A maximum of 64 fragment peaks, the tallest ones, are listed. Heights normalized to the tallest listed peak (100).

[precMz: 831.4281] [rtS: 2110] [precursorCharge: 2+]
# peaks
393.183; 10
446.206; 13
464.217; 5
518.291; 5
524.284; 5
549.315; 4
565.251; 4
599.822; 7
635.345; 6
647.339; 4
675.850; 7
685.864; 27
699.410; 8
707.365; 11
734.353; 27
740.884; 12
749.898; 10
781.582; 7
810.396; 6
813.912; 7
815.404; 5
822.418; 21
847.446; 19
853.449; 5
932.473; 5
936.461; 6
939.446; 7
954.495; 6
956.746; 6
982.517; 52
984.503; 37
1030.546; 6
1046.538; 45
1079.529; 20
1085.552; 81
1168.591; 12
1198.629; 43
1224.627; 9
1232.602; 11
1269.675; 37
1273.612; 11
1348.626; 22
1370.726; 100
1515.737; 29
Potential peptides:
#1 YQTALTHLSEELEK (confident, 99%)
Modified residues: none
Molecular formula: C73H116N18O26
Monoisotopic mass: 1660.8308 Da
Backbone bonds with an ion: 11 of 13
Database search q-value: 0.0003
Residues whose order the peaks leave open: S9-E10, L12-E13
Identified fragments: 393.18 (b3+), 446.21 (b4-H2O+), 464.22 (b4+), 518.29 (y4+), 599.82 (y10++), 635.35 (y11++), 685.86 (y12++), 734.35 (y6+), 740.88 (y13-H2O++), 749.90 (y13++), 815.40 (b7+), 822.42 (parent-H2O++), 847.45 (y7+), 984.50 (y8+), 1085.55 (y9+), 1198.63 (y10+), 1269.68 (y11+), 1273.61 (b11+), 1370.73 (y12+), 1515.74 (b13+)

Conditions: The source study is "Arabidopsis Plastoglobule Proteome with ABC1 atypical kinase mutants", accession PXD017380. Species of origin: Arabidopsis thaliana. The digesting enzyme was trypsin. The mass spectrometer used for acquisition was Q Exactive.